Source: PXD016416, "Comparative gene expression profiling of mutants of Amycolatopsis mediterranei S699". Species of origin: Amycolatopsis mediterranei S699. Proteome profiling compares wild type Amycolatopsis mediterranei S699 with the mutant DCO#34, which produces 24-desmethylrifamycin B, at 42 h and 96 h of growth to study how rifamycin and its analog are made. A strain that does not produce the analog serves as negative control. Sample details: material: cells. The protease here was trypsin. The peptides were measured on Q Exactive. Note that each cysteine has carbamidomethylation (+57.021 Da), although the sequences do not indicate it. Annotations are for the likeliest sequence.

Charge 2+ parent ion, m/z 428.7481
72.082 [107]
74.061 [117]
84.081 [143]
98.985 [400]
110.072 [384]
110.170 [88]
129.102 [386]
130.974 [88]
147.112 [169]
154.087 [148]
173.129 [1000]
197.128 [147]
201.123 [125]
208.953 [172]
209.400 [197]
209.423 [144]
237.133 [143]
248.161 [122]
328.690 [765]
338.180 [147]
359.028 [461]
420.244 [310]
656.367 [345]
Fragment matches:
| m/z | ion |
|---|---|
| 147.112 | y(1) |
| 248.161 | y(2) |
| 420.244 | y(4) |
| 656.367 | y(6) |
| 328.690 | y(6)++ |
| 201.123 | b(2) |
| 338.180 | b(3) |
| 129.102 | y(1)-H2O |
| 74.061 | a(1) |
| 173.129 | a(2) |
| 237.133 | internal VH |
| 72.082 | imm(V) |
| 84.081 | imm(K-NH3) |
| 110.072 | imm(H) |
Best candidate: TVHVTATK (confidence 0.99)
Modified residues: none; Chemical formula: C37H65N11O12; Theoretical neutral mass: 855.4814 Da; Precursor mass error: +0.3 ppm; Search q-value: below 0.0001; Protein match: Aconitate hydratase A (RAM_25225, A0A9R0NZK6); Residues: 891-898; Measured neutral mass: 855.482 Da